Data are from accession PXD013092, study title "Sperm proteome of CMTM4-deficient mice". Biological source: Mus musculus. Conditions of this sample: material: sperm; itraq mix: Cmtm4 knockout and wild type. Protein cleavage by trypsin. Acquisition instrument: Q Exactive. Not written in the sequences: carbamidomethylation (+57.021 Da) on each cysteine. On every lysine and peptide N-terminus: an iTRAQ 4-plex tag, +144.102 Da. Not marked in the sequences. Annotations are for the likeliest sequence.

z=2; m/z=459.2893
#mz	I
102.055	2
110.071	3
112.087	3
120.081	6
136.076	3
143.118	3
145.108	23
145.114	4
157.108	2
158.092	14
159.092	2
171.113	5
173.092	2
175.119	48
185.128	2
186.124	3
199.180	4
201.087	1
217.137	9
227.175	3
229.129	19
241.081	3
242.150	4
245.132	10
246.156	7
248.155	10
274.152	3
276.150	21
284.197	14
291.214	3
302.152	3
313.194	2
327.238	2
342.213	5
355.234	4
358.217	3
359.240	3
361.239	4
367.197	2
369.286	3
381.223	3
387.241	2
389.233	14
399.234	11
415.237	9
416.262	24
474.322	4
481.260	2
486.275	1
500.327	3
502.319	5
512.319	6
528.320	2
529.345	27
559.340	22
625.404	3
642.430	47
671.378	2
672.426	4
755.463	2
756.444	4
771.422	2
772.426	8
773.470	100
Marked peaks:
y1 +R: 175.119
y2 +A: 246.156
y3 +L: 359.240
y4 +G: 416.262
y5 +I: 529.345
y6 +L: 642.430
b1 +M: 276.150
b2 +L: 389.233
b3 +I: 502.319
b4 +G: 559.340
b5 +L: 672.426
y1-18: 157.108
y1-17: 158.092
y2-17: 229.129
y3-17: 342.213
y4-17: 399.234
y5-17: 512.319
y6-17: 625.404
a1: 248.155
a2: 361.239
a3: 474.322
int(IG-28): 143.118
int(IG): 171.113
int(LA): 185.128
int(LI-28): 199.180
int(LI): 227.175
int(GLA): 242.150
int(LIG): 284.197
int(IGLA): 355.234
R-17 immonium: 112.087
cleaved tag: 145.108
Candidates, best first:
1. MLIGLAR: confident, 99%
Backbone bonds with an ion: 6 of 6; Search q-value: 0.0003; Organism: Mus musculus; Observed mass: 916.564 Da